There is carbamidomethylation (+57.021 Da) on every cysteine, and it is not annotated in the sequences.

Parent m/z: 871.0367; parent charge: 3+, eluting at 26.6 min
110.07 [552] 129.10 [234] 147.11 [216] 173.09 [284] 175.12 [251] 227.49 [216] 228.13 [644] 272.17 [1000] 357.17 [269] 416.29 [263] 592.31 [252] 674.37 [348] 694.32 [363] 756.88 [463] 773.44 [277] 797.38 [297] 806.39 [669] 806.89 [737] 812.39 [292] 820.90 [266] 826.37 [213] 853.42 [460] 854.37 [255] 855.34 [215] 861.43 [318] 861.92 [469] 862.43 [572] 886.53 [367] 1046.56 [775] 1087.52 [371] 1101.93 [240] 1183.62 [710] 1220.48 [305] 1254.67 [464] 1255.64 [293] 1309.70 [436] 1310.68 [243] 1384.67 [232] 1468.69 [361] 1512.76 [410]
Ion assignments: y1 at 147.11 | y10 at 1220.48 | y18^2 at 1101.93 | b2 at 173.09 | imm. H at 110.07
Sequence: TAVHSEFMHDHVDYGFQSCESK, probability 0.40 / something else, probability 0.60

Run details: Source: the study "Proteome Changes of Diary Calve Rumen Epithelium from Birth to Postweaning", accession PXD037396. This one is from Bos taurus. Experimental condition: strain: Holstein; material: rumen epithelium. The peptides come from proteins digested with trypsin. Instrument: Q Exactive HF (fragmentation by HCD).